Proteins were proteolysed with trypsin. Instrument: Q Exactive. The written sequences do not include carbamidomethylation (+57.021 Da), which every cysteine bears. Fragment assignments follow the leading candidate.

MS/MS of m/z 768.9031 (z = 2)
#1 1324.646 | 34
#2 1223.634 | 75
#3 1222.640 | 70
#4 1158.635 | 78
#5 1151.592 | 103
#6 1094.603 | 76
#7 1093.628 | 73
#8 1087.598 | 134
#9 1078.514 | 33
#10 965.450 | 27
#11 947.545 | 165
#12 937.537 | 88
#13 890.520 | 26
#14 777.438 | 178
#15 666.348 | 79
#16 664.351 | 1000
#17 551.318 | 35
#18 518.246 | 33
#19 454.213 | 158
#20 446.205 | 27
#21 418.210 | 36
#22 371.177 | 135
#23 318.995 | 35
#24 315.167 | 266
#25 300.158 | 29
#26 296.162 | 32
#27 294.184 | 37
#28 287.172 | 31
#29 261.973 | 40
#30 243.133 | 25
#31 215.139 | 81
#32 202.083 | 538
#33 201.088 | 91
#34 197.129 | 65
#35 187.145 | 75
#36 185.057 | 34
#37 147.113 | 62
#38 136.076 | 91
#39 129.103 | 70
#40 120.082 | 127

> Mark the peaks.
147.113 y1 +K, 294.184 y2 +F, 454.213 y3 +C, 664.351 y5 +PL, 777.438 y6 +I, 890.520 y7 +I, 947.545 y8 +G, 1151.592 y10 +GM(ox), 1222.640 y11 +A, 202.083 b2 +SN, 315.167 b3 +L, 129.103 y1-H2O, 1087.598 y10-CH4SO, 1158.635 y11-CH4SO, 185.057 b2-NH3, 287.172 a3, 371.177 int. PLC, 518.246 int. PLCF, 120.082 immonium F, 1223.634 y11 isotope

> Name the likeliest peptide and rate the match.
SNLAGM(ox)GIIPLCFK
P(correct): 99%
Other possibilities: nothing close

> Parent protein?
Aconitate hydratase 2, mitochondrial (ACO2, Q94A28), residues 908 to 921 (not unique: other genes encoding it, 2).